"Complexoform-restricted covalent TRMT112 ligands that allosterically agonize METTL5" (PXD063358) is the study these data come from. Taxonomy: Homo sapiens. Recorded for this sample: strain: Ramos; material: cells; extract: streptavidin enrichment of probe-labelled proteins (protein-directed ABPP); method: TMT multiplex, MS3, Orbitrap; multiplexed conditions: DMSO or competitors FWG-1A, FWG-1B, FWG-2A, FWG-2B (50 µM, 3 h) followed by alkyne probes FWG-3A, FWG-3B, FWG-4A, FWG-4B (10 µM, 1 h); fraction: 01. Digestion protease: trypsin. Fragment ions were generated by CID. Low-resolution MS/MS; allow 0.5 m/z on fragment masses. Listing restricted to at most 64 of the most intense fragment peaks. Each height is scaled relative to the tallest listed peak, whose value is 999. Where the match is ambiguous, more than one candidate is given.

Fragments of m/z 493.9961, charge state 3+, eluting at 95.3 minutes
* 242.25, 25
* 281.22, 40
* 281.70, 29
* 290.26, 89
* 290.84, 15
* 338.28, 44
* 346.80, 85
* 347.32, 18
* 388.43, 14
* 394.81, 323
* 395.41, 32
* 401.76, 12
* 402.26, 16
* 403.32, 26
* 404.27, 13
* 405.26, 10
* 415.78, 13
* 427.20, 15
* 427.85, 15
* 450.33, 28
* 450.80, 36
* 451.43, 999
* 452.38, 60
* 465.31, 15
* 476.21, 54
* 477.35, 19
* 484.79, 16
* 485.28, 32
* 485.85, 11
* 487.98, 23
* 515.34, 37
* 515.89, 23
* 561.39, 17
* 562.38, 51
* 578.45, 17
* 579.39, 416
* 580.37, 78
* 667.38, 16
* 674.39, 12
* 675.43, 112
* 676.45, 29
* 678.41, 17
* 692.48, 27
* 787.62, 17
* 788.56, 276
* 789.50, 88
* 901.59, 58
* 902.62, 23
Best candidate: [TMTpro]-VSLALLQK[TMTpro] [85%]
Mods: a TMTpro tag on the N-terminus and a TMTpro tag on K8 | Chemical formula: C56[13C]14H124N12[15N]4O17 | Calculated monoisotopic mass: 1478.9681 Da | Explained intensity: 80% | Order not fixed by the main ion series: V1-A4
Matched peaks: b6²⁺ or y1 at 451.43 | y2 at 579.39 | b5²⁺ at 394.81 | b5 at 788.56 | b4 at 675.43 | y2²⁺ at 290.26 | b5 13C at 789.50 | y3²⁺ at 346.80 | y2 13C at 580.37 | b6 at 901.59 | y2-NH3 at 562.38 | b4²⁺ at 338.28 | b7²⁺ at 515.34 | b4 13C at 676.45 | y3 at 692.48 | y4²⁺ at 403.32 | b6 13C at 902.62